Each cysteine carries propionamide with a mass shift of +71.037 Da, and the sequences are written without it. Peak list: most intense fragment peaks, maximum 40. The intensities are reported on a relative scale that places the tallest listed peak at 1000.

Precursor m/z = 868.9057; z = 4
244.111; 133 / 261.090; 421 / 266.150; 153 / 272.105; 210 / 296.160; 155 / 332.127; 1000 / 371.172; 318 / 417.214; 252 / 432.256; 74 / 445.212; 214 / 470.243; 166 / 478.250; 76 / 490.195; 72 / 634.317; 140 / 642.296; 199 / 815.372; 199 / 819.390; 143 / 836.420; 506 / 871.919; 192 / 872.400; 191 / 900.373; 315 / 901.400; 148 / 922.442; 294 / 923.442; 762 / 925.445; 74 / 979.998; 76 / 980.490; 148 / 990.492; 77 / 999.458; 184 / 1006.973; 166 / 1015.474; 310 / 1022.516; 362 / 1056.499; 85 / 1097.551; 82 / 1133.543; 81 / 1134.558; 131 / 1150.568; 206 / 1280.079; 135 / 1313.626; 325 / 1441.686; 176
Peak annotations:
  244.11 internal-PC-CO
  261.09 b2
  272.11 internal-PC
  332.13 b3
  371.17 internal-PCV
  417.21 a4
  445.21 b4
  470.24 internal-PCVV
  478.25 y4
  490.20 internal-WTSD
  815.37 b7
  819.39 y7-NH3
  836.42 y7
  871.92 y15++
  922.44 y16++
  923.44 y8
  1006.97 y17-NH3++
  1015.47 y17++
  1022.52 y9
  1056.50 y18-NH3++
  1133.54 y10-NH3
  1150.57 y10
  1280.08 y22++
  1313.63 y11
  1441.69 y12
Peptide: MEAIPCVVGDEEVWTSDVQYQVSPFNHGHK
Match confidence: confident
Chemical formula: C153H226N40O49S2
Cleavages seen: 15 of 29
From protein: Delta-1-pyrroline-5-carboxylate dehydrogenase, mitochondrial (ALDH4A1, P30038)
Residues: 61-90
Species: Homo sapiens
Observed mass: 3471.594 Da
Stretches of unproven order: M1-E2, P5-V7, G9-V13, S16-V18, P24-N26, H27-K30

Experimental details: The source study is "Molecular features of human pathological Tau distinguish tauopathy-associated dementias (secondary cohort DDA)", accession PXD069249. Derived from Homo sapiens. Experimental condition: material: brain tissue, Brodmann area 39; extract: sarkosyl-insoluble fraction; clinical group: corticobasal degeneration. Proteins were subjected to digestion with trypsin. MS2 spectra: HCD, acquired on Q Exactive HF.